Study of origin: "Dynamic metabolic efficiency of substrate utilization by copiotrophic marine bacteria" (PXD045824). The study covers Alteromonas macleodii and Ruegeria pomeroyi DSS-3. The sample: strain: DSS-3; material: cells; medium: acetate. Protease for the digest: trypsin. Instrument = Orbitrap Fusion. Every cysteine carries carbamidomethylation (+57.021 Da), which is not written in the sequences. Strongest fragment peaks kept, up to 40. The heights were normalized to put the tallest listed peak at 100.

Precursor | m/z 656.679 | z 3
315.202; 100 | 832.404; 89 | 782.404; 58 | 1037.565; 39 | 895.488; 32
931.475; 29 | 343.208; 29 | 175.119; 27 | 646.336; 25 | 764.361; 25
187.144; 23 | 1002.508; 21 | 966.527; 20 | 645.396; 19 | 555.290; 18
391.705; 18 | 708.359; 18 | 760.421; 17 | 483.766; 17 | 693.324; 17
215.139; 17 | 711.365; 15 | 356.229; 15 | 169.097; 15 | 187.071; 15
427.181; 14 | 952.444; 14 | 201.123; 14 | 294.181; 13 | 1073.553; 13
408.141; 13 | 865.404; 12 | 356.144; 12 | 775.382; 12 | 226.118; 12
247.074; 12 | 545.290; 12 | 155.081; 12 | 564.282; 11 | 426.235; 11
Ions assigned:
| m/z | ion |
|---|---|
| 315.202 | y3 +PAK |
| 545.290 | y5 +TE |
| 646.336 | y6 +T |
| 775.382 | y7 +E |
| 832.404 | y8 +G |
| 931.475 | y9 +V |
| 1002.508 | y10 +A |
| 1073.553 | y11 +A |
| 356.229 | b3 +KNI |
| 711.365 | b6 +PEE |
| 782.404 | b7 +A |
| 391.705 | b7++ |
| 895.488 | b8 +L |
| 966.527 | b9 +A |
| 483.766 | b9++ |
| 1037.565 | b10 +A |
| 201.123 | y2-NH3 |
| 426.235 | y4-H2O |
| 226.118 | b2-NH3 |
| 169.097 | int(PA) |
| 187.071 | int(GE) |
| 356.144 | int(PEE) |
| 427.181 | int(PEEA) |
Proposed peptides:
1. KNIPEEALAAVGETTEPAK	99%
Modifications: none; Formula: C85H142N22O31; Calculated monoisotopic mass: 1967.0211 Da; Matched intensity: 67%; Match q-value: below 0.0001